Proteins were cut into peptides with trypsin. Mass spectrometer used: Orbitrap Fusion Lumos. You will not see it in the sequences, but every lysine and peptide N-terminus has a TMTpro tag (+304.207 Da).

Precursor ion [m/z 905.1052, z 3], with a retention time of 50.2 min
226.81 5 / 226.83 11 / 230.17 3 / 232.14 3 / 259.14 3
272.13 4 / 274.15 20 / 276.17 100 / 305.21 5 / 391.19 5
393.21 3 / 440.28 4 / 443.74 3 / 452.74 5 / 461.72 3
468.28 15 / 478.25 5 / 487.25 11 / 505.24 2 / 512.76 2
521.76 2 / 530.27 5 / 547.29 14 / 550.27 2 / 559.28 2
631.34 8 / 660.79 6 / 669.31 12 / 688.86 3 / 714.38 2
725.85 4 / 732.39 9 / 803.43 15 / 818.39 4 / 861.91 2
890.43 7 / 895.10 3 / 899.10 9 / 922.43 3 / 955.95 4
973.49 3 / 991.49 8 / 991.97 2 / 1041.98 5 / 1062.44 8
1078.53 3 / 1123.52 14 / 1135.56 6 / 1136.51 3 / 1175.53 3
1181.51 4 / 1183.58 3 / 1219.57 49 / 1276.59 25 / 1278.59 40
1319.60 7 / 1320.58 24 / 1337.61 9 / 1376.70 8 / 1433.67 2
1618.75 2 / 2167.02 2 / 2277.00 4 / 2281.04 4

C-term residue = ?
R, that is, arginine.

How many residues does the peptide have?
Length: 22 residues.

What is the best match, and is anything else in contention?
YYTATSSGQLPSGSSPYDRDTR (prob. 0.99)

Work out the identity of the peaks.
276.17 -> y2; 391.19 -> y3; 547.29 -> y4; 274.15 -> y4++; 922.43 -> y7; 461.72 -> y7++; 505.24 -> y8++; 1337.61 -> y12; 669.31 -> y12++; 725.85 -> y13++; 818.39 -> y15++; 861.91 -> y16++; 955.95 -> y18++; 1041.98 -> y20++; 1123.52 -> y21++; 468.28 -> b1; 631.34 -> b2; 732.39 -> b3; 803.43 -> b4; 1078.53 -> b7; 1135.56 -> b8; 1376.70 -> b10; 2167.02 -> b18; 1219.57 -> b20++; 259.14 -> y2-NH3; 530.27 -> y4-NH3; 1319.60 -> y12-H2O; 1320.58 -> y12-NH3; 660.79 -> y12-NH3++; 1433.67 -> y13-NH3; 1618.75 -> y15-NH3; 714.38 -> b3-H2O; 973.49 -> b6-H2O; 440.28 -> a1; 899.10 -> parent-H2O+++; 272.13 -> int(DR); 305.21 -> intact tag

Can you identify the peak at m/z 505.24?
The ion y8++ accounts for m/z 505.24: the last 8 residues (SPYDRDTR), charge 2+.

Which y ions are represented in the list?
y2, y3, y4, y7, y8, y12, y13, y15, y16, y18, y20 and y21.

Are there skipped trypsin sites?
1, C-terminal to R19.

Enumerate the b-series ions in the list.
b1, b2, b3, b4, b7, b8, b10, b18 and b20.